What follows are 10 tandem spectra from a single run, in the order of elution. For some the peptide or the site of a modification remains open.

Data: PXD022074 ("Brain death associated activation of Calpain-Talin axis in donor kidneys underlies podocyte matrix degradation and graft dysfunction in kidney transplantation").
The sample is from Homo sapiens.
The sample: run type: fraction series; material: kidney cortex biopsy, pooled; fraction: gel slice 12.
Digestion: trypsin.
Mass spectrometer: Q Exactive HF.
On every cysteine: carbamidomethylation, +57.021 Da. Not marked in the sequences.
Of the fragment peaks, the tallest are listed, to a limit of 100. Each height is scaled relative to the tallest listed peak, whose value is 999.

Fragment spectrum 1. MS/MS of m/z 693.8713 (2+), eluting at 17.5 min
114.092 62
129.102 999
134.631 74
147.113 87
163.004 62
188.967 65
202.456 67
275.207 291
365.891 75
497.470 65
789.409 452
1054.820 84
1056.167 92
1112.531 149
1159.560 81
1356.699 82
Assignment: KVNQQPNTSDKK (highly likely, 90%)
Elemental formula: C57H99N19O21
Matched intensity: 74%
Precursor neutral mass: 1385.728 Da
Peak annotations: y1-H2O at 129.102, y1 at 147.113, y2 at 275.207, y7 at 789.409, b10 at 1112.531, y10 at 1159.560

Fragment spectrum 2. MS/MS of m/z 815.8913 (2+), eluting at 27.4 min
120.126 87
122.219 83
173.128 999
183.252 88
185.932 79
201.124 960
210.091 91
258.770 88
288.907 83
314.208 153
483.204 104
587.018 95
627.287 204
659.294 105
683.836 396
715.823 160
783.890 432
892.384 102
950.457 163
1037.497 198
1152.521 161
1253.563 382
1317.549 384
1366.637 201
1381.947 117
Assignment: TVITDSSYKENAM[Oxidation]R (about even, 60%)
Precursor neutral mass: 1629.768 Da
Peak annotations: a2 at 173.128, b2 at 201.124, b3 at 314.208, y11++ at 659.294, y12-CH4SO++ at 683.836, y12++ at 715.823, parent-CH4SO++ at 783.890, y9-CH4SO at 1037.497, y10-CH4SO at 1152.521, y11 at 1317.549

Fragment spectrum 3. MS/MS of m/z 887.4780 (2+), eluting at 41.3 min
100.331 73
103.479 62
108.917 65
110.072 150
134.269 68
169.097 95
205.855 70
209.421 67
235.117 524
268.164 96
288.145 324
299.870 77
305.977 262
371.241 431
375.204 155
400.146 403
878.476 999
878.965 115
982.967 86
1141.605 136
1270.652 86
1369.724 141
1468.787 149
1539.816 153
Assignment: HPAVVETAVISSPDPVR (highly likely, 90%)
Elemental formula: C78H128N22O25
Matched intensity: 71%
Precursor neutral mass: 1772.941 Da
Peak annotations: Imm-H at 110.072, int. PA at 169.097, b2 at 235.117, int. PAV at 268.164, b3-H2O at 288.145, y3 at 371.241, parent-H2O++ at 878.476, parent-NH3++ at 878.965, y11 at 1141.605, y12 at 1270.652, y13 at 1369.724, y14 at 1468.787, y15 at 1539.816

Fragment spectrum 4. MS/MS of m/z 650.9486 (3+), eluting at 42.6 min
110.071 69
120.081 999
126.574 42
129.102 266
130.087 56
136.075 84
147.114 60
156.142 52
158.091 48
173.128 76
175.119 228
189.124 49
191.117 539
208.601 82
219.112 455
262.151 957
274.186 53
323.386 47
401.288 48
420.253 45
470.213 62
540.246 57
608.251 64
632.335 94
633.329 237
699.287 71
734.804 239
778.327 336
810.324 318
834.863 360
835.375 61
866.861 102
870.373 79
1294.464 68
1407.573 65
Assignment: FALSAMDM[Oxidation]EQRDYDSR (more likely than not, 75%) / FALSAM[Oxidation]DMEQRDYDSR (less likely, 15%)
Same sequence; the site is what is uncertain.
Precursor neutral mass: 1949.824 Da
Peak annotations (top candidate): Imm-F at 120.081, Imm-Y at 136.075, y1-NH3 at 158.091, y1 at 175.119, a2 at 191.117, b2 at 219.112, y2 at 262.151, y7++ at 470.213, y4 at 540.246, y9++ at 608.251, y13-CH4SO++ at 778.327, y13++ at 810.324, y14-CH4SO++ at 834.863, y14++ at 866.861

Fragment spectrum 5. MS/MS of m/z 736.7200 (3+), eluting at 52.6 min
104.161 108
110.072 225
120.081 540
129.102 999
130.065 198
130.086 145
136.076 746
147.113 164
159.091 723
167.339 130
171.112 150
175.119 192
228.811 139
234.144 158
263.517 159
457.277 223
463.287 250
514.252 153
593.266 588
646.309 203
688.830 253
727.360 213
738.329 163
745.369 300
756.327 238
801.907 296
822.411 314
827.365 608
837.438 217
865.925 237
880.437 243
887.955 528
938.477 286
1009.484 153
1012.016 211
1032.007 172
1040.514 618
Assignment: KGFTTAILTNTWLDDRAER (almost certain, 99%)
Elemental formula: C97H154N28O31
Matched intensity: 39%
Precursor neutral mass: 2207.138 Da
Peak annotations: Imm-F at 120.081, Imm-W at 159.091, y1 at 175.119, y11++ at 688.830, y12++ at 745.369, y13++ at 801.907, y14++ at 837.438, y15++ at 887.955, y16++ at 938.477, y17++ at 1012.016, y18-NH3++ at 1032.007, y18++ at 1040.514

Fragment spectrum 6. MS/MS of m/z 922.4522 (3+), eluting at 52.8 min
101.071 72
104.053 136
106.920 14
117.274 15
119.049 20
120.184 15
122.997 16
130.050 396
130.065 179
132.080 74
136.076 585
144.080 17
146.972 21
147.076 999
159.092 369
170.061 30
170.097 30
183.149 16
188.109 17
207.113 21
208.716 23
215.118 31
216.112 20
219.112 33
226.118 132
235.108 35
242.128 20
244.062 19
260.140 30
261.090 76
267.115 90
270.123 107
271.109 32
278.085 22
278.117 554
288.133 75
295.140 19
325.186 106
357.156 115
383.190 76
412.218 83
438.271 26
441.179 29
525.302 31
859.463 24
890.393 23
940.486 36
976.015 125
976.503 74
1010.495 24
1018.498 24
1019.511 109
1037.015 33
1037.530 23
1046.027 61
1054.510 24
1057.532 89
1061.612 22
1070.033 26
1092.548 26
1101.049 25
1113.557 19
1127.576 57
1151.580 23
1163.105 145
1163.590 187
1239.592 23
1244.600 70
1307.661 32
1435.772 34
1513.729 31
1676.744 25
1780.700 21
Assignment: WTSPQVIKETHKPLGDWSYAYMQ (highly likely, 90%)
Elemental formula: C128H185N31O36S
Matched intensity: 72%
Precursor neutral mass: 2764.335 Da
Peak annotations: Imm-Q at 101.071, Imm-M at 104.053, y1-NH3 at 130.050, Imm-Y at 136.076, y1 at 147.076, Imm-W at 159.092, int. YA-CO at 207.113, int. PQ at 226.118, int. YA at 235.108, a2 at 260.140, y2-NH3 at 261.090, b2-H2O at 270.123, y2 at 278.117, b2 at 288.133, int. PQV at 325.186, b3-H2O at 357.156, int. PLGD at 383.190, int. SPQV at 412.218, int. PQVI at 438.271, y3 at 441.179, b18-H2O++ at 1037.015, b18-NH3++ at 1037.530, b18++ at 1046.027, b19++ at 1127.576, b20++ at 1163.105, y21++ at 1239.592, b21++ at 1244.600, b11 at 1307.661, b12 at 1435.772

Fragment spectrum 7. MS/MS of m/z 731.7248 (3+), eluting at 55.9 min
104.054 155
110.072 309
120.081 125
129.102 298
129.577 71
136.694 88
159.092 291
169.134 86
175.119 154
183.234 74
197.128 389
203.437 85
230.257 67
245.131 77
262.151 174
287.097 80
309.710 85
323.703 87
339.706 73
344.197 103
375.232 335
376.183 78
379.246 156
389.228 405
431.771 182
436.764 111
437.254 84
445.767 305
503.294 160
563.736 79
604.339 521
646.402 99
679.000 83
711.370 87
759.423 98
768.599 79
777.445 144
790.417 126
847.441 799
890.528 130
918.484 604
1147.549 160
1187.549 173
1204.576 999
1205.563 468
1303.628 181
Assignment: HKIPVMALVGNDAGWTQISR (almost certain, 98%)
Elemental formula: C97H157N29O27S
Matched intensity: 75%
Precursor neutral mass: 2192.153 Da
Peak annotations: Imm-M at 104.054, Imm-H at 110.072, Imm-W at 159.092, int. PV-CO at 169.134, y1 at 175.119, int. PV at 197.128, y2 at 262.151, int. GND at 287.097, y3 at 375.232, b3 at 379.246, b7++ at 389.228, b8-H2O++ at 436.764, b8-NH3++ at 437.254, b8++ at 445.767, y4 at 503.294, y5 at 604.339, b7-H2O at 759.423, b7 at 777.445, y6 at 790.417, y7 at 847.441, b8 at 890.528, y8 at 918.484, y10 at 1147.549, y11-NH3 at 1187.549, y11 at 1204.576, y12 at 1303.628

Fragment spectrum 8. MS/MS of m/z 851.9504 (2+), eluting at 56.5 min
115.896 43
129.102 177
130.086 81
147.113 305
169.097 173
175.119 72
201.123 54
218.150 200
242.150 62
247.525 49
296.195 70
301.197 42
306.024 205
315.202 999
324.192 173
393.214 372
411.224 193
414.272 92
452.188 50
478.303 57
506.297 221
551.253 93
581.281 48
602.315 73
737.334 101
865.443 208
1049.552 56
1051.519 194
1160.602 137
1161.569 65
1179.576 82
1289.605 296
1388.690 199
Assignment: [Gln->pyro-Glu]-QLVSLQWGHQEVPAK (almost certain, 99%)
Elemental formula: C78H119N21O22
Matched intensity: 84%
Precursor neutral mass: 1701.886 Da
Peak annotations: y1-H2O at 129.102, y1-NH3 at 130.086, y1 at 147.113, int. PA at 169.097, y2-NH3 at 201.123, y2 at 218.150, int. LQ at 242.150, a3 at 296.195, y3 at 315.202, b3 at 324.192, b4-H2O at 393.214, b4 at 411.224, y4 at 414.272, int. GHQE at 452.188, b5-H2O at 506.297, y8 at 865.443, y9 at 1051.519, b10 at 1160.602, y10-H2O at 1161.569, y10 at 1179.576, b11 at 1289.605, b12 at 1388.690

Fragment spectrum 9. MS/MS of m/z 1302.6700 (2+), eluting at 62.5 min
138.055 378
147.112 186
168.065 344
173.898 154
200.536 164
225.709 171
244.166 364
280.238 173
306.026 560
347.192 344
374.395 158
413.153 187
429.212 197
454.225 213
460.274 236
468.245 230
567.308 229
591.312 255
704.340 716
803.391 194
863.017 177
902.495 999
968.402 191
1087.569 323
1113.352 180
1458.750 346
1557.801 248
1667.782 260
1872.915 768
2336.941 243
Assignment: VVDASIM[Oxidation]PSMVSGNLNAPTIMIAEK (highly likely, 85%)
Elemental formula: C111H190N28O37S3
Matched intensity: 45%
Precursor neutral mass: 2603.325 Da
Peak annotations: y1 at 147.112, y3 at 347.192, b5-H2O at 454.225, y4 at 460.274, b6-H2O at 567.308, y5 at 591.312, y8 at 902.495, y10 at 1087.569, y14 at 1458.750, y15 at 1557.801, y18 at 1872.915

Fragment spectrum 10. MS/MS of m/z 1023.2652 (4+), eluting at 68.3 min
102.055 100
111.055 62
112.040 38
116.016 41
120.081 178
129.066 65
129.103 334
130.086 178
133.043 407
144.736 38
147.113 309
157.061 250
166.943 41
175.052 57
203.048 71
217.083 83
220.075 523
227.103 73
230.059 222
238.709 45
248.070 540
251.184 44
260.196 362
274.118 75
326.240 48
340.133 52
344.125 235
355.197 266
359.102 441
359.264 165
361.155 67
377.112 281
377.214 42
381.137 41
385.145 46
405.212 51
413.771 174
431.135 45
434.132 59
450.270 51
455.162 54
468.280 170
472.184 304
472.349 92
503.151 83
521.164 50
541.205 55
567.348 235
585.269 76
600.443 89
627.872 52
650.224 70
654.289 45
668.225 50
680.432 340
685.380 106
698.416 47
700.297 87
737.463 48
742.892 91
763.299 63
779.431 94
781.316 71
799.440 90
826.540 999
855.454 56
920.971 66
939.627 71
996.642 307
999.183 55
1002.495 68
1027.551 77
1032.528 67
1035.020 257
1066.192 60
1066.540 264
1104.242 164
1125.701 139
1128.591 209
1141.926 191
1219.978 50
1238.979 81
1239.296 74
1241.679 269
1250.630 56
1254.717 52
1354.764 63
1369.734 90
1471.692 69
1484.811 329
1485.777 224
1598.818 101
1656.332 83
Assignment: CSEGSFLLTTFPRPVTVEPMDQLDDEEGLPEKLVIK (almost certain, 99%)
Elemental formula: C181H289N43O60S2
Matched intensity: 71%
Precursor neutral mass: 4089.032 Da
Peak annotations: Imm-E at 102.055, Imm-F at 120.081, y1-H2O at 129.103, y1-NH3 at 130.086, a1 at 133.043, y1 at 147.113, int. SE at 217.083, a2 at 220.075, int. EP at 227.103, b2-H2O at 230.059, b2 at 248.070, y2 at 260.196, int. LVI at 326.240, int. PMD at 344.125, int. PEK at 355.197, b3-H2O at 359.102, y3 at 359.264, b3 at 377.112, int. GSFL at 405.212, y7++ at 413.771, b4 at 434.132, int. LPEK at 468.280, int. PMDQ at 472.184, y4 at 472.349, b5-H2O at 503.151, b5 at 521.164, int. PEKLV at 567.348, int. PMDQL at 585.269, y5 at 600.443, y11++ at 627.872, b6-H2O at 650.224, b6 at 668.225, int. PEKLVI at 680.432, y12++ at 685.380, int. PMDQLD at 700.297, y13++ at 742.892, b7-H2O at 763.299, b7 at 781.316, y14++ at 799.440, y7 at 826.540, y16++ at 920.971, y8 at 939.627, y9 at 996.642, b18-H2O++ at 1002.495, y27+++ at 1032.528, y18++ at 1035.020, y10 at 1125.701, y11 at 1254.717, y12 at 1369.734, y28++ at 1598.818